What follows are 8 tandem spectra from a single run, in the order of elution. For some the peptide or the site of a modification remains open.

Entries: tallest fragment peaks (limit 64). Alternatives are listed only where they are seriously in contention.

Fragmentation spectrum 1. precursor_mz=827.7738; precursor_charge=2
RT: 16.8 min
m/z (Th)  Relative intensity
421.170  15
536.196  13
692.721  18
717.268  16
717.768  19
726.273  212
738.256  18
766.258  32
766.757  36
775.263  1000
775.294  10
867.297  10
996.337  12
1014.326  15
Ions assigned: 996.337 b8-H2O; 1014.326 b8
Proposed sequence: KEES[+79.9663]EESDDDMGFG
Assignment confidence: very weak, 35%
Lower-ranked matches: KEESEES[+79.9663]DDDMGFG (very weak, 20%)

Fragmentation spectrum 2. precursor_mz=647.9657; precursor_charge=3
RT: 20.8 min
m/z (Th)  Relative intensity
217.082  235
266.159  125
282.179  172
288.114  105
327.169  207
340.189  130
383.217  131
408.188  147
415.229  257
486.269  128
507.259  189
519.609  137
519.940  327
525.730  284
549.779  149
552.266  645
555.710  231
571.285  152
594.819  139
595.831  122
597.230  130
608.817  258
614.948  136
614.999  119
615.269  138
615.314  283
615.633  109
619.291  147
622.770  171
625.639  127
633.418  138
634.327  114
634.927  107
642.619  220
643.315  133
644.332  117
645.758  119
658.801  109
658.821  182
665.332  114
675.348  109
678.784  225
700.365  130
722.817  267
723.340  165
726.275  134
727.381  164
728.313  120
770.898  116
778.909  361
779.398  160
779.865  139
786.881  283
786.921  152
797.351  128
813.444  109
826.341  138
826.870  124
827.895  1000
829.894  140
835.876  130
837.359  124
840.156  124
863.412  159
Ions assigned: 217.082 b2; 282.179 int APL; 288.114 b3; 525.730 y9 2+; 552.266 y14 3+; 597.230 y5; 608.817 b11 2+; 615.314 precursor-H3PO4 3+; 722.817 y12 2+; 726.275 y6; 727.381 y7-H3PO4; 778.909 y14-H3PO4 2+; 786.881 b15-H3PO4 2+; 826.870 b15-H2O 2+; 827.895 y14 2+; 835.876 b15 2+; 863.412 y15 2+
Proposed sequence: SEAPLEHKPQVEASS[+79.9663]PR
Assignment confidence: weak, 50%
Lower-ranked matches: SEAPLEHKPQVEAS[+79.9663]SPR (very weak, 10%)

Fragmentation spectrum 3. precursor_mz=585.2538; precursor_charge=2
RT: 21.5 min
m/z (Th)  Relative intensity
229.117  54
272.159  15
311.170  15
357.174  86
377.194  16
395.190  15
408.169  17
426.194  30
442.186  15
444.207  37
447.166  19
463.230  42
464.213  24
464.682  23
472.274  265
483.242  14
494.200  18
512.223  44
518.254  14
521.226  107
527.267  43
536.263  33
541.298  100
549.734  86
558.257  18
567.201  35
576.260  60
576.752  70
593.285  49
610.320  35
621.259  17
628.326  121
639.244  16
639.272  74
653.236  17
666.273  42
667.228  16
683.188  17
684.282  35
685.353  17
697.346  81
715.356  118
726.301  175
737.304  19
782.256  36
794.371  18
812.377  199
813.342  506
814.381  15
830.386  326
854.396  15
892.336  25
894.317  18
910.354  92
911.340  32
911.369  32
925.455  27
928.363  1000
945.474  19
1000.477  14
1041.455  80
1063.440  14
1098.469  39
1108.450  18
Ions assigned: 229.117 int ID; 357.174 b4; 426.194 b5-H2O; 444.207 b5; 464.682 y8 2+; 472.274 y4; 512.223 y9-H2O 2+; 521.226 y9 2+; 536.263 precursor-H3PO4 2+; 541.298 y5-H3PO4; 549.734 y10 2+; 621.259 y5-H2O; 628.326 y6-H3PO4; 639.272 y5; 715.356 y7-H3PO4; 726.301 y6; 813.342 y7; 830.386 y8-H3PO4; 910.354 y8-H2O; 911.340 y8-NH3; 928.363 y8; 1000.477 y10-H3PO4; 1041.455 y9; 1098.469 y10
Proposed sequence: AGIDSSS[+79.9663]PEVK
Assignment confidence: very strong, 99%
Lower-ranked matches: none

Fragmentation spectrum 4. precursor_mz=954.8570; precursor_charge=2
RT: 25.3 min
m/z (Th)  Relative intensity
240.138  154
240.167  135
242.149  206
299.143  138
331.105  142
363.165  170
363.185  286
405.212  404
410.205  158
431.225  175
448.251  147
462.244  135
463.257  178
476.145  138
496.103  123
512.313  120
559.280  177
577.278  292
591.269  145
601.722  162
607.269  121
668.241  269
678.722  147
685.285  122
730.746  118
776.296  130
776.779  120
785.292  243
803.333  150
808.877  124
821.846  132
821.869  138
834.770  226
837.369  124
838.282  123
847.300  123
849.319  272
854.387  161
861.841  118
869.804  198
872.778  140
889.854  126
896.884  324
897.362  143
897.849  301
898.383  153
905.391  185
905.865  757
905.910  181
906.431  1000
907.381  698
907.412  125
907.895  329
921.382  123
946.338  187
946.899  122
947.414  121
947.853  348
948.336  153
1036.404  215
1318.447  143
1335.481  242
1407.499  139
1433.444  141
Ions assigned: 242.149 b3; 363.165 int GAYA; 363.185 y3; 405.212 b4; 559.280 y5-H2O; 577.278 y5; 591.269 b6; 668.241 y12-H3PO4 2+; 785.292 y14-H3PO4 2+; 849.319 y16-H3PO4 2+; 869.804 y15 2+; 905.865 precursor-H3PO4 2+; 921.382 y8; 946.338 precursor-NH3 2+; 1036.404 y9; 1318.447 y11; 1335.481 y12-H3PO4; 1433.444 y12
Proposed sequence: LGAYADS[+79.9663]DDDDNDVSEK
Assignment confidence: very strong, 99%
Lower-ranked matches: none

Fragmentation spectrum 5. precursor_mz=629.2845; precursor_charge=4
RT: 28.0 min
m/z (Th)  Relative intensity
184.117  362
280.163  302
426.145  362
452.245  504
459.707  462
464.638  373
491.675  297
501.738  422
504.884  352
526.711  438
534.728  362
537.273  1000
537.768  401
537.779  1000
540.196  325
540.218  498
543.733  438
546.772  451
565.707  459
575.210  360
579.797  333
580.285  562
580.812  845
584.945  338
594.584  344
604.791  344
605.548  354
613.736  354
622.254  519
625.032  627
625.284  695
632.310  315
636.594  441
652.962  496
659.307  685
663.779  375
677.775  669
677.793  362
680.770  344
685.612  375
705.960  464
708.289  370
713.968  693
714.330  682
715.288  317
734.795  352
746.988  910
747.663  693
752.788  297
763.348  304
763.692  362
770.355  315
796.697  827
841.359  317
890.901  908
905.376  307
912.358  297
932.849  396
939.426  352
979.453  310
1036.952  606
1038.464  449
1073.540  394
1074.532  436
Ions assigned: nothing assigned
Proposed sequence: no reliable match

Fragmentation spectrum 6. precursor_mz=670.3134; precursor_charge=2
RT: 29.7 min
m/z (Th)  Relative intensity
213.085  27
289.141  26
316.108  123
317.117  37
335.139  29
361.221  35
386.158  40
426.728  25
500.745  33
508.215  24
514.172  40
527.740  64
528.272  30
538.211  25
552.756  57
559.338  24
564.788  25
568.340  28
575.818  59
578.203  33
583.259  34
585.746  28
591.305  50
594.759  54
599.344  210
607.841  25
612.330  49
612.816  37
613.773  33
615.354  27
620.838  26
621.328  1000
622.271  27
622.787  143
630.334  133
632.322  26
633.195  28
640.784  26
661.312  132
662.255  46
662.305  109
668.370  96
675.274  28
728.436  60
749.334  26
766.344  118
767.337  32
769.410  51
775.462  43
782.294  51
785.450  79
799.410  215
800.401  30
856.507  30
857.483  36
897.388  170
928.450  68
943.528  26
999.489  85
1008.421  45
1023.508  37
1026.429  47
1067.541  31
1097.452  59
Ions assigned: 289.141 a2; 386.158 b3-H3PO4; 583.259 b11 2+; 615.354 y6; 621.328 precursor-H3PO4 2+; 661.312 precursor-H2O 2+; 728.436 y7; 782.294 b7; 785.450 y8; 856.507 y9; 1023.508 y10; 1067.541 b11-H3PO4
Proposed sequence: RC[+57.0215]S[+79.9663]AGLGALAQR
Assignment confidence: strong, 90%
Lower-ranked matches: none

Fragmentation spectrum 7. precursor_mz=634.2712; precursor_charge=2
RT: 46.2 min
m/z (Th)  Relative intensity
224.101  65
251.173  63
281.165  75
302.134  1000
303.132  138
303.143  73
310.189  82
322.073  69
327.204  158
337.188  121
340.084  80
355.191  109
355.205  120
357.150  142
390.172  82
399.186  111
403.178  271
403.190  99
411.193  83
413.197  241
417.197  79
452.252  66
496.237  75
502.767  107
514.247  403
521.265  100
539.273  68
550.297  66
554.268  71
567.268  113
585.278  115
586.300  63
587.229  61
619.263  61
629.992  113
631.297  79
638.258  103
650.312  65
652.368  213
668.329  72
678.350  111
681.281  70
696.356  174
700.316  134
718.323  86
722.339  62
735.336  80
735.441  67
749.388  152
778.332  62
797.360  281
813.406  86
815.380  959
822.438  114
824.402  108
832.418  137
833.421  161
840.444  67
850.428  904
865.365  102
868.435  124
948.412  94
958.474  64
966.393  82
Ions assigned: 302.134 y3; 340.084 b3; 355.191 b4-H3PO4; 403.178 y4; 417.197 int SLDT; 452.252 b5-H3PO4; 514.247 int PSLDT; 539.273 b6-H3PO4; 585.278 precursor-H3PO4 2+; 631.297 y6; 652.368 b7-H3PO4; 700.316 y7-H2O; 718.323 y7; 797.360 y8-H2O; 815.380 y8; 865.365 b8; 868.435 b9-H3PO4; 948.412 b9-H2O
Proposed sequence: ATS[+79.9663]LPSLDTPGE
Assignment confidence: moderate, 75%
Lower-ranked matches: AT[+79.9663]SLPSLDTPGE (very weak, 20%)

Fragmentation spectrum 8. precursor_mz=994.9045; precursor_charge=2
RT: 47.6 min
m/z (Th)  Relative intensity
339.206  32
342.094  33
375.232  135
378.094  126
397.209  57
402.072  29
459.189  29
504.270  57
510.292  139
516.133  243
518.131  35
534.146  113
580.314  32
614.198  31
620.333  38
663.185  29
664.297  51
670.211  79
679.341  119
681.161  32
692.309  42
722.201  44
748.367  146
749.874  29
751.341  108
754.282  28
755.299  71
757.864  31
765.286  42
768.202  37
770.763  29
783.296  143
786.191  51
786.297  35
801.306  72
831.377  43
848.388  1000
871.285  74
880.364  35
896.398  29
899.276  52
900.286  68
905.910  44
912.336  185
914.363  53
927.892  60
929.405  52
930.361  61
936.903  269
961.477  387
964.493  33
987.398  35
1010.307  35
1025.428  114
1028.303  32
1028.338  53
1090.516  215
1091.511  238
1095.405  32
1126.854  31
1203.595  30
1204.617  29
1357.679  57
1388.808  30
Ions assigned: 375.232 y3; 378.094 b3; 397.209 int PGLE; 402.072 int M[+15.9949]SS[+79.9663]; 504.270 y4; 510.292 int PGLEL; 534.146 b5-H3PO4; 664.297 y5; 679.341 y12 2+; 722.201 b7-CH4SO; 751.341 y6; 768.202 b7-H2O; 786.191 b7; 801.306 b8-H3PO4; 831.377 y7-NH3; 848.388 y7; 871.285 a8; 899.276 b8; 930.361 b9-H3PO4; 961.477 y8; 1010.307 b9-H2O; 1028.338 b9; 1090.516 y9; 1091.511 y9 M+1; 1203.595 y10; 1357.679 y12
Proposed sequence: DDM[+15.9949]SS[+79.9663]PGLELPSC[+57.0215]ELSR
Assignment confidence: moderate, 75%
Lower-ranked matches: DDM[+15.9949]S[+79.9663]SPGLELPSC[+57.0215]ELSR (very weak, 20%)

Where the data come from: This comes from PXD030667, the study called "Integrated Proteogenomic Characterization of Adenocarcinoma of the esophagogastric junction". The sample material stems from Homo sapiens. The digestion used trypsin. Spectra from autoflex.